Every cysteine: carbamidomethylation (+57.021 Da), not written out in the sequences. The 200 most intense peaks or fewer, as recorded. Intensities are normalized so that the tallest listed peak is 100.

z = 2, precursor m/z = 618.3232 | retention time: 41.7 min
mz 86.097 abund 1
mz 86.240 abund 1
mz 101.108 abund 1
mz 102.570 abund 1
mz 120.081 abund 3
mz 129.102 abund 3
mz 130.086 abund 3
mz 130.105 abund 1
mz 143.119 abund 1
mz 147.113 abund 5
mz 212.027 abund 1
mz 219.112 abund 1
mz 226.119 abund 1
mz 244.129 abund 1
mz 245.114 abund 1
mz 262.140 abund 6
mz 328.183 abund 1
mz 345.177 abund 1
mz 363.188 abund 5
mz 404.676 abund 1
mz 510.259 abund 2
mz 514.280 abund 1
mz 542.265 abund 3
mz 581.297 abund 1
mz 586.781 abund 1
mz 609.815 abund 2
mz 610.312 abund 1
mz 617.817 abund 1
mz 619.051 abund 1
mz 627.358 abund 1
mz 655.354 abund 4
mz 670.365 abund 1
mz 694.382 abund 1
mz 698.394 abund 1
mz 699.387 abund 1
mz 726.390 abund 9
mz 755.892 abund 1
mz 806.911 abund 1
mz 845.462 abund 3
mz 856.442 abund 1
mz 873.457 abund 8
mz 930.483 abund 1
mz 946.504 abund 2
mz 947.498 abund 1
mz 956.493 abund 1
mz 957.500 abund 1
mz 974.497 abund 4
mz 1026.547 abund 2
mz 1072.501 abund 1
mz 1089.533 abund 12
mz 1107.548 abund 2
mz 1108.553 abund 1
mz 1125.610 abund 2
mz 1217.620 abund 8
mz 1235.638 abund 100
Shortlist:
1. RQQEIAFTDK 99%
Modified residues: none
Error: +1.0 ppm
Intensity explained: 88%
Precursor neutral mass: 1234.632 Da
Order taken from the database: R1-E4
Marked peaks: L/I immonium at 86.097, K immonium at 101.108, F immonium at 120.081, y1-H2O at 129.102, y1-NH3 at 130.086, y1-H2O iso1 at 130.105, y1 at 147.113, y2-H2O at 244.129, y2-NH3 at 245.114, y2 at 262.140, b5^2 at 328.183, y3-H2O at 345.177, y3 at 363.188, y4 at 510.259, b4 at 542.265, y5 at 581.297, precursor-NH3^2 at 609.815, precursor-NH3^2 iso1 at 610.312, a5 at 627.358, b5 at 655.354, y6 at 694.382, a6 at 698.394, b6 at 726.390, a7 at 845.462, b7 at 873.457, b8-H2O at 956.493, b8-H2O iso1 at 957.500, b8 at 974.497, b9-NH3 at 1072.501, b9 at 1089.533, precursor at 1235.638

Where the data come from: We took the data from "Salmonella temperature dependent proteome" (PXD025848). The sample comes from Salmonella enterica subsp. enterica serovar Typhimurium str. 14028S. Experimental condition: strain: 14028s (NCTC 12023); genotype: wild type; material: whole cell lysate; treatment: growth temperature 20 °C; medium: LB medium. Digestion enzyme: trypsin. Tandem mass spectra were obtained on Q Exactive.